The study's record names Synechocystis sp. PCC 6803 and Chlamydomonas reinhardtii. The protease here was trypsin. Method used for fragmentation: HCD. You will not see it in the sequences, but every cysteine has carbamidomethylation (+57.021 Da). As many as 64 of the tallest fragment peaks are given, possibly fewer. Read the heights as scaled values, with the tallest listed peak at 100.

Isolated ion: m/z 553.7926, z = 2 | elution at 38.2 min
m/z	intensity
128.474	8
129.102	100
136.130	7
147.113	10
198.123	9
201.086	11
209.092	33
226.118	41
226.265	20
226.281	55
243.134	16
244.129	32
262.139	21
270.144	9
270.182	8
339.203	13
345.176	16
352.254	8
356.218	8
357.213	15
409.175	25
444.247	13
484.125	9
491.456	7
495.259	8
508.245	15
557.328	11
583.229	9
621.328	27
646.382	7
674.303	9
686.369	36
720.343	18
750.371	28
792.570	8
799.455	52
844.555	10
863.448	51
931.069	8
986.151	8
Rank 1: DKLELVM[+15.9949]DK
Reliability: high, 99%
Modified residues: oxidation on M7
Explained intensity: 64%
Precursor neutral mass: 1105.571 Da
Stretches of unproven order: D1-K2
Peak identities:
129.102 → y1-H2O+
799.455 → y7-CH4SO+
863.448 → y7+
226.118 → b2-H2O+
686.369 → y6-CH4SO+
244.129 → b2+
750.371 → y6+
621.328 → y5+
409.175 → y3+
262.139 → y2+
345.176 → y3-CH4SO+
508.245 → y4+
357.213 → b3+
339.203 → b3-H2O+
444.247 → y4-CH4SO+
557.328 → y5-CH4SO+
147.113 → y1+
356.218 → internal LEL